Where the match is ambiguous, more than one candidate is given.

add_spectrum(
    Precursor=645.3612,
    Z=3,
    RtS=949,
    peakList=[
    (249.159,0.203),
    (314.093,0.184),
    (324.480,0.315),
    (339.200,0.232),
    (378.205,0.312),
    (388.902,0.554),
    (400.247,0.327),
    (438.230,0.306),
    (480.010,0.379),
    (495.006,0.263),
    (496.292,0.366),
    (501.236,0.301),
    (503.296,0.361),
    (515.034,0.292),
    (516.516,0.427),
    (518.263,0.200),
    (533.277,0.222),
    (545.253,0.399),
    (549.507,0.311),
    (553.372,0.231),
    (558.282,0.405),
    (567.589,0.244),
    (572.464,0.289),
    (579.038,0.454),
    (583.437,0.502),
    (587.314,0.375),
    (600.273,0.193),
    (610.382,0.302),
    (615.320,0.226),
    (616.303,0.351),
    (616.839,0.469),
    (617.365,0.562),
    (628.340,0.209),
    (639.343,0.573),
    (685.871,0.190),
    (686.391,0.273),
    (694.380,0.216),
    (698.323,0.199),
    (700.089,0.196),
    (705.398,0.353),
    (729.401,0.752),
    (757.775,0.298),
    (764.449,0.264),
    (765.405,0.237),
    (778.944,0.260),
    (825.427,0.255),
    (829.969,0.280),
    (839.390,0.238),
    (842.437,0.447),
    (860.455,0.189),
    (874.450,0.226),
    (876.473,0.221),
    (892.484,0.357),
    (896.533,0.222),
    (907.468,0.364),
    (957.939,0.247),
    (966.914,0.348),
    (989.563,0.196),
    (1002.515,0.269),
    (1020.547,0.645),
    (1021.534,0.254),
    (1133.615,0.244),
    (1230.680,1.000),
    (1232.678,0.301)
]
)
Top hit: YITVGGIPLQEFINNKK 90%
Modified residues: none | Monoisotopic mass: 1933.0673 Da | Mass error: -2.9 ppm | Share of listed intensity explained: 26% | Backbone bonds with an ion: 7 of 16 | Source protein: L-lactate dehydrogenase (P84793) | Taxon: Plasmodium berghei | Observed mass: 1933.062 Da | Order taken from the database: Y1-T3, G5-I7, E11-I13, N14-K17
Peak labels:
- 1230.680: y10
- 729.401: y13++
- 1020.547: y8
- 503.296: y4
- 892.484: y7
- 378.205: b3
- 438.230: y7-NH3++
- 686.391: b7-H2O
- 778.944: y14++
- 1133.615: y9
- 339.200: internal PLQ
- 896.533: b9-H2O
- 249.159: a2
- 518.263: internal LQEF

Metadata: The protease used was trypsin.